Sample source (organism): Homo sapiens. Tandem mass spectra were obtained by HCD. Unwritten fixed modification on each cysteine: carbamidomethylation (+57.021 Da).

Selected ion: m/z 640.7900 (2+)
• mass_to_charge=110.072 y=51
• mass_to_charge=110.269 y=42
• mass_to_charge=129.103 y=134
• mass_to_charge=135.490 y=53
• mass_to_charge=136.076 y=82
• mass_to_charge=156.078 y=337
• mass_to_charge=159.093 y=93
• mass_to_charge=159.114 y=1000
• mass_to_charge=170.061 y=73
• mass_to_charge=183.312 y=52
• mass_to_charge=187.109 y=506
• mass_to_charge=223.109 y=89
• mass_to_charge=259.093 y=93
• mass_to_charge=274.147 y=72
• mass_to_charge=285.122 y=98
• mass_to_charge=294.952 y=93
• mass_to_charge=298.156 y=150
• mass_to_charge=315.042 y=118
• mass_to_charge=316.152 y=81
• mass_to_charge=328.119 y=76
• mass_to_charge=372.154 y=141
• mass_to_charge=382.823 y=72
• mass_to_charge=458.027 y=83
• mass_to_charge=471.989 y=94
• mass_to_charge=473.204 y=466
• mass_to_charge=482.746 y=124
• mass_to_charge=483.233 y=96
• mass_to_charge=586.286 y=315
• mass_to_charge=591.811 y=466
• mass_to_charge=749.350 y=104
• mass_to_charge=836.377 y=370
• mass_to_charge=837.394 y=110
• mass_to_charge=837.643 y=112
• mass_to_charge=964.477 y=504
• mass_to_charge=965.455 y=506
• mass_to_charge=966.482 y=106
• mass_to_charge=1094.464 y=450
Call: SVEESYITSEH, 99%
Molecular formula: C54H81N13O23
Monoisotopic mass: 1279.5568 Da
Bonds covered: 9 of 10
From protein: PHD finger protein 20 (PHF20, Q9BVI0)
Position in protein: 829-839
Neutral mass: 1279.565 Da
Labelled peaks:
a2	159.114
b2	187.109
y4	473.204
y9	1094.464
y7	836.377
y1	156.078
y5	586.286
y3	372.154
y6	749.350
y2	285.122
internal-EE	259.093
imm. Y	136.076
b3	316.152
imm. H	110.072